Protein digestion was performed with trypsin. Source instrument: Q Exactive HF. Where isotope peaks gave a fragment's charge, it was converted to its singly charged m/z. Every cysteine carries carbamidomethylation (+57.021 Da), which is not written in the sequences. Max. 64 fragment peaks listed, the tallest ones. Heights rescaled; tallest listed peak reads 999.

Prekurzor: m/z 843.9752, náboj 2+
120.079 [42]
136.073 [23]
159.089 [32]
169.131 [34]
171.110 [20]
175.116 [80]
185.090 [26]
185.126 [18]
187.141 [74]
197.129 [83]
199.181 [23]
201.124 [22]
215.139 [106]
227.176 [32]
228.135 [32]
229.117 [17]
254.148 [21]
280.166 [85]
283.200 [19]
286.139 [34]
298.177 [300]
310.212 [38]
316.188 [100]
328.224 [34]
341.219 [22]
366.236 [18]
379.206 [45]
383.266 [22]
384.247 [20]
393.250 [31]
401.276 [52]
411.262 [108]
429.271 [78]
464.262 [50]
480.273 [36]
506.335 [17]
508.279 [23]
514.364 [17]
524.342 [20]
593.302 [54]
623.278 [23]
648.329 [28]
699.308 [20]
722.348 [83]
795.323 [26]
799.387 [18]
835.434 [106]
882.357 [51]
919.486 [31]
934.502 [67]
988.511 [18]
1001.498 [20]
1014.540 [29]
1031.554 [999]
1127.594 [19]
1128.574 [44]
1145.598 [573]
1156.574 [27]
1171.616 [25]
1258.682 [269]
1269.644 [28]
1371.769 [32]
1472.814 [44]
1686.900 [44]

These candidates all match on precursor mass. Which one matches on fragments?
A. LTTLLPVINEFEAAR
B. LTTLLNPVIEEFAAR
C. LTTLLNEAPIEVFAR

Choice B, LTTLLNPVIEEFAAR. Ion types: b and y; matched: 10 for A, 13 for B and 9 for C.

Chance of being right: 99%
Interpreted peaks: 120.079 -> immonium F, 197.129 -> b2-H2O+, 199.181 -> LL-CO internal, 215.139 -> b2+, 227.176 -> LL internal, 228.135 -> LN internal, 298.177 -> b3-H2O+, 310.212 -> PVI internal, 316.188 -> b3+, 328.224 -> TLL internal, 341.219 -> LLN internal, 401.276 -> a4+, 411.262 -> b4-H2O+, 429.271 -> b4+, 464.262 -> y4+, 524.342 -> b5-H2O+, 593.302 -> y5+, 722.348 -> y6+, 835.434 -> y7+, 934.502 -> y8+, 1031.554 -> y9+, 1127.594 -> y10-H2O+, 1128.574 -> y10-NH3+, 1145.598 -> y10+, 1258.682 -> y11+, 1371.769 -> y12+, 1472.814 -> y13+